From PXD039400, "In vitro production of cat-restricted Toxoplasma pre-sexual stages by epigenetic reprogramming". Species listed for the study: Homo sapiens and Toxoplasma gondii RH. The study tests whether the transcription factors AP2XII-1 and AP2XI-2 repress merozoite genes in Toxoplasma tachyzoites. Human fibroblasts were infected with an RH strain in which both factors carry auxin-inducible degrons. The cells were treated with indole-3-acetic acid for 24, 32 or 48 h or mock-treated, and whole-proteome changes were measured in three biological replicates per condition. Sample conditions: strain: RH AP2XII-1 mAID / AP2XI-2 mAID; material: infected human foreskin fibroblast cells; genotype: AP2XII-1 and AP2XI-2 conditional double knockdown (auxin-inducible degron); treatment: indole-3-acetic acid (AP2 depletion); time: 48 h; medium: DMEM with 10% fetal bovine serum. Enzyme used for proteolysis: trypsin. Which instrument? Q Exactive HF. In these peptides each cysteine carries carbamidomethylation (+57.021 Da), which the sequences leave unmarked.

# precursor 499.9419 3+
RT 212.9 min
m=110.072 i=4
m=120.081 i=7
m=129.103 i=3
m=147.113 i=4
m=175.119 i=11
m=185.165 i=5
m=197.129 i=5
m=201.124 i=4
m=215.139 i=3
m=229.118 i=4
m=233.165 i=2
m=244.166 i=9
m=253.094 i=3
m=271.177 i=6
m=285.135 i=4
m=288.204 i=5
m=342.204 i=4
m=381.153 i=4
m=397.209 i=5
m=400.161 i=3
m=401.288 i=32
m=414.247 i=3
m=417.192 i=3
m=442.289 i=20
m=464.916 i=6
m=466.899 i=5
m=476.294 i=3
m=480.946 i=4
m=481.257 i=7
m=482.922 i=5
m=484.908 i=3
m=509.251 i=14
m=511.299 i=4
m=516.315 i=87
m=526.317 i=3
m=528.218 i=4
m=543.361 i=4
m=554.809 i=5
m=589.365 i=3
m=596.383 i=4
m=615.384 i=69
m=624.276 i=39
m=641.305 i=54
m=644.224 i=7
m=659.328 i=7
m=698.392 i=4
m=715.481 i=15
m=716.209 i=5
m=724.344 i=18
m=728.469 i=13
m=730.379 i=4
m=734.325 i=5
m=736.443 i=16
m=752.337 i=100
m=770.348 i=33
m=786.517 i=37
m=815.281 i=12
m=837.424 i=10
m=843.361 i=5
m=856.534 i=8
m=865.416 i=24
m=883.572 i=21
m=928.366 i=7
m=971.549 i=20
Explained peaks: 110.072 -> immonium H | 120.081 -> immonium F | 175.119 -> y(1) | 201.124 -> DL-CO internal | 215.139 -> a(2) | 229.118 -> DL internal | 253.094 -> HD internal | 271.177 -> y(2)-NH3 | 285.135 -> FH internal | 288.204 -> y(2) | 342.204 -> DLL internal | 381.153 -> HDQ internal | 400.161 -> FHD internal | 401.288 -> y(3) | 509.251 -> b(4)-H2O | 516.315 -> y(4) | 528.218 -> FHDQ internal | 554.809 -> y(9)^2 | 615.384 -> y(5) | 624.276 -> b(5)-H2O | 728.469 -> y(6) | 752.337 -> b(6)-H2O | 770.348 -> b(6) | 856.534 -> y(7) | 865.416 -> b(7)-H2O | 971.549 -> y(8)
Putative IDs:
* ELFHDQIVDLLR | confident, 99%
Modified residues: none; Theoretical neutral mass: 1496.7987 Da; Error: +3.4 ppm; Intensity explained: 60%; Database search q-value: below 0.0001; Taxon: Toxoplasma gondii